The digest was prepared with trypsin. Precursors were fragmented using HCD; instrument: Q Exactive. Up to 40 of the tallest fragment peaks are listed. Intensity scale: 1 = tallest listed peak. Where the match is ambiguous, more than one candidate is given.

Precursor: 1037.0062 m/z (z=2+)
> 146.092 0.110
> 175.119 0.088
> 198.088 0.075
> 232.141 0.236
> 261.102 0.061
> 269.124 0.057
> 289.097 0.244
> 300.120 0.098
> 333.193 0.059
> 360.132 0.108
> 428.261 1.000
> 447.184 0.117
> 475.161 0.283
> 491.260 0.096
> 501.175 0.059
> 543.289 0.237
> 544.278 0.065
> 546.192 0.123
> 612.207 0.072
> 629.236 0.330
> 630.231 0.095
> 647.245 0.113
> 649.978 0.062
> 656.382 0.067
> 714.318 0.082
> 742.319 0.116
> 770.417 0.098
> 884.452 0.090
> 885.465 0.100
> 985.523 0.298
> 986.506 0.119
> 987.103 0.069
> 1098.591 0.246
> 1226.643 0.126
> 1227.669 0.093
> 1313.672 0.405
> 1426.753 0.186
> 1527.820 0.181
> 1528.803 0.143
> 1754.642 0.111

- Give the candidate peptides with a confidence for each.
  (cam)-AC(cam)ADATLSQITNNIDPVGR - 85%; or something unlisted - 15%

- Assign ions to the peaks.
  y1 (175.119); y2 (232.141); a2 (261.102); b2 (289.097); b3 (360.132); y4 (428.261); b4 (475.161); y5 (543.289); b5 (546.192); b6-H2O (629.236); b6 (647.245); y6 (656.382); b7-H2O (742.319); y7 (770.417); y8 (884.452); y9 (985.523); y10 (1098.591); y11 (1226.643); y12 (1313.672); y13 (1426.753); y14 (1527.820)